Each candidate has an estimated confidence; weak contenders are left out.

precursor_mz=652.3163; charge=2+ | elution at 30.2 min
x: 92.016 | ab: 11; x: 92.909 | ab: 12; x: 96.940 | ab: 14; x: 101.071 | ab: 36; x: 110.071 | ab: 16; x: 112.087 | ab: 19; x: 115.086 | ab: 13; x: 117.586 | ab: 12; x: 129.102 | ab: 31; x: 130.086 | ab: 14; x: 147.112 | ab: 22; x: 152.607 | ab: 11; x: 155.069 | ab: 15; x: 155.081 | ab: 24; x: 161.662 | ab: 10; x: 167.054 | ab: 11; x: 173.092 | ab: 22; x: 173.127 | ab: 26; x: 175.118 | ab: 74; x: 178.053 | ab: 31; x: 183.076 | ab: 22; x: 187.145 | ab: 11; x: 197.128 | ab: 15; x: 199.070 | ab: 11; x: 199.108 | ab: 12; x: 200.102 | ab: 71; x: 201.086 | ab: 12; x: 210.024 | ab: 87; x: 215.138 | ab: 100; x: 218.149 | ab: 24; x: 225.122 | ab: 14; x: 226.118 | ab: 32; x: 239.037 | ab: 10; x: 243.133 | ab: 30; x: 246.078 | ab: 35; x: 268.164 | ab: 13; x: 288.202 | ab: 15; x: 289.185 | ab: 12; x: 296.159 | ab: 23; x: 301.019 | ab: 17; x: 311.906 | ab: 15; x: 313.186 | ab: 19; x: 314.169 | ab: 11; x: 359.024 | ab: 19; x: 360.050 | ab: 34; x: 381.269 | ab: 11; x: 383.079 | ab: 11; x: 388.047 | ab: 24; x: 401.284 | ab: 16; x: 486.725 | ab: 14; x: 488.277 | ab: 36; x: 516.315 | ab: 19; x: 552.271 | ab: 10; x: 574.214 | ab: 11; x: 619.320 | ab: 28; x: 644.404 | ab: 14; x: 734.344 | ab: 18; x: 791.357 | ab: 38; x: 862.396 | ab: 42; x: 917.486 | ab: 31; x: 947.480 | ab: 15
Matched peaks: 147.112 y1+ +K, 218.149 y2+ +A, 289.185 y3+ +A, 488.277 y5+ +AQ, 619.320 y6+ +M, 734.344 y7+ +N(deam), 791.357 y8+ +G, 862.396 y9+ +A, 243.133 b2+ +EL, 314.169 b3+ +A, 129.102 y1-H2O+, 130.086 y1-NH3+, 225.122 b2-H2O+, 296.159 b3-H2O+, 552.271 b6-H2O+, 215.138 a2+, 313.186 internal LAQ, 101.071 imm(Q)
Proposed sequence: ELAQAGN(deam)MAQAAK 0.99
Error: -4.4 ppm | Matched intensity: 36% | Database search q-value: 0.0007 | From protein: NmrA-like family domain-containing protein 1 (NMRAL, A0A0K2GHQ7) | Species: Nitrospira moscoviensis | Observed mass: 1302.618 Da | Order not shown by the fragments: E1-L2, A9-Q10

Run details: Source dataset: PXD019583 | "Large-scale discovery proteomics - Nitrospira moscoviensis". The sample analysed here came from Nitrospira moscoviensis. Experimental condition: run type: fraction series; strain: M-1; genome: NZ_CP011801.1; material: cells; medium: NOB mineral salts medium with nitrite; setting: membrane bioreactor, steady state; extract: soluble protein fraction, high pH reversed-phase fractionated; fraction: high pH fraction 2. The proteins had been digested by trypsin. Instrument for these spectra: Q Exactive.